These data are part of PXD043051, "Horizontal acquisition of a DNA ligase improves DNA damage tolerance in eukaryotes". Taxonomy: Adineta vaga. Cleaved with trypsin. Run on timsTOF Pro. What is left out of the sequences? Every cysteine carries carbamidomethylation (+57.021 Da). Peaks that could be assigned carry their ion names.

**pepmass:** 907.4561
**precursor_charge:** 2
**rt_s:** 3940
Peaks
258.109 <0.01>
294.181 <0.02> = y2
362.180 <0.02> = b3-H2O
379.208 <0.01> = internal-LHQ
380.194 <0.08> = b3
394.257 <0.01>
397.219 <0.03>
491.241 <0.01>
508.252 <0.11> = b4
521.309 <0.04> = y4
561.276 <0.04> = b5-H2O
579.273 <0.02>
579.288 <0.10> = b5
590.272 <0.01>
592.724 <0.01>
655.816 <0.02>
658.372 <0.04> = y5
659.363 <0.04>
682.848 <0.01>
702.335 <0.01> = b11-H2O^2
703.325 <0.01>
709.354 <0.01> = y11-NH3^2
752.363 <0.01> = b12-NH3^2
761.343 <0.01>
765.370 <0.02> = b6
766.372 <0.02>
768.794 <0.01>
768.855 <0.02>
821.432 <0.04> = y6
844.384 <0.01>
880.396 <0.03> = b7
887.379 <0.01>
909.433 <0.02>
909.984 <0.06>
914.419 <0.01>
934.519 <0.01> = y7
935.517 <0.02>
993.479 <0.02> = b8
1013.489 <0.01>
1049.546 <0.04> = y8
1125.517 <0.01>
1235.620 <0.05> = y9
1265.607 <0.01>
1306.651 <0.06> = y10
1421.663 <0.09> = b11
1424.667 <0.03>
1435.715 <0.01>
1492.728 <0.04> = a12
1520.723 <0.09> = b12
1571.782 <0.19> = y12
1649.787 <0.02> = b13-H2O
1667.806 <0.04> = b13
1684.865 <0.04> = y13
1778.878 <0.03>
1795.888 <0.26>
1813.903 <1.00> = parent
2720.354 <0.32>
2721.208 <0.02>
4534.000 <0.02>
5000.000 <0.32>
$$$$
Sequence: ELHQAWDLYHQVFK (prob. 99%)
Precursor mass error: +1.6 ppm
Share of listed intensity explained: 62%
Backbone bonds with an ion: 13 of 13